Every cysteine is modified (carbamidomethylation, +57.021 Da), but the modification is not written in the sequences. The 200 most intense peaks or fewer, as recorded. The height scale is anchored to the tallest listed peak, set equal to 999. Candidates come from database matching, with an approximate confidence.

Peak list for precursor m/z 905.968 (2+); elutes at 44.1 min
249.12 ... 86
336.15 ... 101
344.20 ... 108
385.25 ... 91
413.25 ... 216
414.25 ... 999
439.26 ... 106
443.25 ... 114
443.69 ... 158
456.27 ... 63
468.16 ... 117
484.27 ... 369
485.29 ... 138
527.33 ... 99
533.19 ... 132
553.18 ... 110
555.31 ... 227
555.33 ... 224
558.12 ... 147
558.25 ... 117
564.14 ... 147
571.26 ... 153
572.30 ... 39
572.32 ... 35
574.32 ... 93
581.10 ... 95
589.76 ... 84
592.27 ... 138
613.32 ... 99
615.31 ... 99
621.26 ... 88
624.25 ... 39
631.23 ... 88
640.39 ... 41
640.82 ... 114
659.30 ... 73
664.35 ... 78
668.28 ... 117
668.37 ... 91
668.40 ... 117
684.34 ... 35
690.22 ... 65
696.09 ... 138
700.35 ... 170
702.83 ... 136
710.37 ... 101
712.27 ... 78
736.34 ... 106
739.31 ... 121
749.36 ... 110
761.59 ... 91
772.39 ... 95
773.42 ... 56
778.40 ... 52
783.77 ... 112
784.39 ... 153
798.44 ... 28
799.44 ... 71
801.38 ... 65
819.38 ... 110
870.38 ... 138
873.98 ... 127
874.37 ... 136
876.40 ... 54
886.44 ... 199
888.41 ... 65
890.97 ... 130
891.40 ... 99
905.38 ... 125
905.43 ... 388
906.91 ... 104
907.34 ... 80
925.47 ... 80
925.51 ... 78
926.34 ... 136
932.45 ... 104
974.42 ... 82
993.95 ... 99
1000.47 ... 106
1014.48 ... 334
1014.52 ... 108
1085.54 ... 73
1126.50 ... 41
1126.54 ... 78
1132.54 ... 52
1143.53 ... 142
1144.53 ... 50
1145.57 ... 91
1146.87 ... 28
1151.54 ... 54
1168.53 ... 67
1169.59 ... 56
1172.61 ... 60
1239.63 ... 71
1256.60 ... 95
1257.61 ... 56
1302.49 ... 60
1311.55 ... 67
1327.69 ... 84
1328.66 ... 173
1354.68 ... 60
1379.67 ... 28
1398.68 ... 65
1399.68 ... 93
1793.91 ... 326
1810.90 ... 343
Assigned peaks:
* 414.25 = y4
* 485.29 = y5
* 572.32 = y6
* 772.39 = y8
* 886.44 = y9
* 1014.48 = y10
* 1143.53 = y11
* 1256.60 = y12
* 1327.69 = y13
* 1398.68 = y14
* 413.25 = b4
* 484.27 = b5
* 555.31 = b6
* 668.40 = b7
* 925.51 = b9
* 1239.63 = b12
* 1126.50 = y11-NH3
* 1151.54 = b11-NH3
* 1379.67 = b14-H2O
* 385.25 = a4
* 1144.53 = y11 iso1
* 1257.61 = y12 iso1
* 1399.68 = y14 iso1
Peptide call: ADLLAALEQNEASAPAAR (99%)
Modified residues: none
Molecular formula: C76H127N23O28
Calculated monoisotopic mass: 1809.9221 Da
Matched intensity: 29%
Cleavages seen: 10 of 17
From protein: Bifunctional uridylyltransferase/uridylyl-removing enzyme (glnD, B8GWX0)
Protein's organism: Caulobacter vibrioides
Measured neutral mass: 1809.921 Da
Stretches of unproven order: A1-L4, E11-A12, P15-R18

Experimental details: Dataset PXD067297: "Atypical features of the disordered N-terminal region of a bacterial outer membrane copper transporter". Sample species: Caulobacter vibrioides NA1000. Conditions of this sample: strain: NA1000; medium: PYE. For digestion, trypsin was used. The instrument was timsTOF Pro.